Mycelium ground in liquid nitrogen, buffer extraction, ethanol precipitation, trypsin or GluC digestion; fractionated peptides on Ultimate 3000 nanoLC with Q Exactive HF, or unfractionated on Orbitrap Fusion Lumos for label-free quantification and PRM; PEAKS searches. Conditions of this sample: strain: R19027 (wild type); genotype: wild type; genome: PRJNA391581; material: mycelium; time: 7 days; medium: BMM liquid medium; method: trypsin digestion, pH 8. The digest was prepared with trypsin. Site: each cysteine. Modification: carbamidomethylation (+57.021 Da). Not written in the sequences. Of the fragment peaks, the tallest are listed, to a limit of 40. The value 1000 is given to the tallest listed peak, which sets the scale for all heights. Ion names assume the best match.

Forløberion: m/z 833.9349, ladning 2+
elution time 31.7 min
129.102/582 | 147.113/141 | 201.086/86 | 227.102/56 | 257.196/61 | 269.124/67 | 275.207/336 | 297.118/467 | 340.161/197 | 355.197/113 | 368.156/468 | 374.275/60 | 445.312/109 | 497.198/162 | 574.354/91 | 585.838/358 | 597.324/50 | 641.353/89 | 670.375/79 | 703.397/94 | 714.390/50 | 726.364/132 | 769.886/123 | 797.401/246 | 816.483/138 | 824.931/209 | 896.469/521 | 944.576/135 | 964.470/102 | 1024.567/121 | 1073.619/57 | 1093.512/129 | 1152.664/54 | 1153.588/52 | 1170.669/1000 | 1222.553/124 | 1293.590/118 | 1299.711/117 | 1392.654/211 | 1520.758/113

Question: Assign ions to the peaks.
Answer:
| m/z | ion |
|---|---|
| 1170.669 | y(10) |
| 129.102 | y(1)-18 |
| 368.156 | b(5) |
| 297.118 | b(4) |
| 585.838 | y(10)^2+ |
| 275.207 | y(2) |
| 1392.654 | b(14) |
| 824.931 | prec-18^2+ |
| 340.161 | a(5) |
| 497.198 | b(6) |
| 147.113 | y(1) |
| 816.483 | y(7) |
| 944.576 | y(8) |
| 726.364 | internal PEKLEE |
| 1093.512 | b(11) |
| 1222.553 | b(12) |
| 1293.590 | b(13) |
| 1299.711 | y(11) |
| 355.197 | internal PEK |
| 1520.758 | b(15) |
| 445.312 | y(4) |
| 964.470 | b(10) |
| 703.397 | y(6) |
| 574.354 | y(5) |
| 641.353 | y(11)-18^2+ |
| 201.086 | internal AE |
| 269.124 | a(4) |
| 257.196 | y(2)-18 |
| 374.275 | y(3) |
| 1073.619 | y(9) |
| 227.102 | internal EP |
| 1152.664 | y(10)-18 |
| 714.390 | y(13)^2+ |
| 597.324 | internal PEKLE |

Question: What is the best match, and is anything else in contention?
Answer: [Gln->pyro-Glu]-QGAGAEPEKLEEAVKK
Confidence: firm, 99%

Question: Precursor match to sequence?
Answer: The theoretical m/z is 833.9360, which gives an error of -1.3 ppm.

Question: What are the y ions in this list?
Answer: y1, y2, y3, y4, y5, y6, y7, y8, y9, y10, y11 and y13.